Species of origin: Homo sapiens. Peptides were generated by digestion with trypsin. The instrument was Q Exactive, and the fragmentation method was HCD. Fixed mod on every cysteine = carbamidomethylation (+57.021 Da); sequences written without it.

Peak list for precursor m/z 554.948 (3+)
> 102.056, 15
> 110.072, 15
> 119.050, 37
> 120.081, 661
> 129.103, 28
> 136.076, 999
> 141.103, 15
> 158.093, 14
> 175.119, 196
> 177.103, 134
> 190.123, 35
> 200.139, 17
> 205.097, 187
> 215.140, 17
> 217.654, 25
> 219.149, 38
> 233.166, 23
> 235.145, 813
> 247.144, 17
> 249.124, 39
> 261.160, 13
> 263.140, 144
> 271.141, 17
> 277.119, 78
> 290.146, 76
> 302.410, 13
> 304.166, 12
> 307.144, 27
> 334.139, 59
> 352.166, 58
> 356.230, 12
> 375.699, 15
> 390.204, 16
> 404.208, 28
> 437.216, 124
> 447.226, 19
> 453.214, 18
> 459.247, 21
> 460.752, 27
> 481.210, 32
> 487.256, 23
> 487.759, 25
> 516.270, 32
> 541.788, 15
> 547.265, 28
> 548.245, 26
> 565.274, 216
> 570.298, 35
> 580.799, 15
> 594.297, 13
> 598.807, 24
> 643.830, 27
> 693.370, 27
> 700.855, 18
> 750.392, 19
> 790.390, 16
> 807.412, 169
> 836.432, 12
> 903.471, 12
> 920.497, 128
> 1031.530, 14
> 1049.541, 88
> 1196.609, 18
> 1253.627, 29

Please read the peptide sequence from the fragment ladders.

The precursor is at m/z 554.948, its charge is 3+, and its neutral mass is 1661.822 Da.

Start at 19.018 (water plus a proton) and follow the y series from the C-terminus:
y1 175.119: +156.101 = R
y2 290.146: +115.027 = D
y3 437.216: +147.070 = F
y4 565.274: +128.058 = Q
y? 807.412: +242.138 = a gap that may be E + L/I, or K + N (this step gives no order)
y? 920.497: +113.085 = L/I
y? 1049.541: +129.044 = E
y? 1196.609: +147.068 = F
y? 1253.627: +57.018 = G
MH+ - last y ion: 409.20 = a gap, left open

Result: [gap 409.20]GFEL[gap 242.138]QFDR, incomplete where a mass is shown. Any L could be I.

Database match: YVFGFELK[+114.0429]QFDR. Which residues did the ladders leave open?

The gap of 409.20 is YVF, calculated 409.200.
The gap of 242.138 is K[+114.0429], calculated 242.138.
Calculated mass 1661.820 Da; observed 1661.822 Da.

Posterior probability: 0.99
Ions assigned: y1 = 175.119, y2 = 290.146, y3 = 437.216, y4 = 565.274, y5 = 807.412, y5^2 = 404.208, y6 = 920.497, y6^2 = 460.752, y7 = 1049.541, y8 = 1196.609, y8^2 = 598.807, y9 = 1253.627, y10^2 = 700.855, y11^2 = 750.392, b2 = 263.140, y1-17 = 158.093, y4-18 = 547.265, y4-17 = 548.245, y5-17 = 790.390, y6-17 = 903.471, y7-18 = 1031.530, y7-18^2 = 516.270, a2 = 235.145, internal FG-28 = 177.103, internal FG = 205.097, internal VF-28 = 219.149, internal VF = 247.144, internal FE-28 = 249.124, internal FE = 277.119, internal VFG = 304.166, internal GFE = 334.139, internal FGF = 352.166, internal LK[+114.0429] = 356.230, internal FEL = 390.204, internal GFEL = 447.226, internal FGFE = 481.210, immonium E = 102.056, immonium F = 120.081, immonium Y = 136.076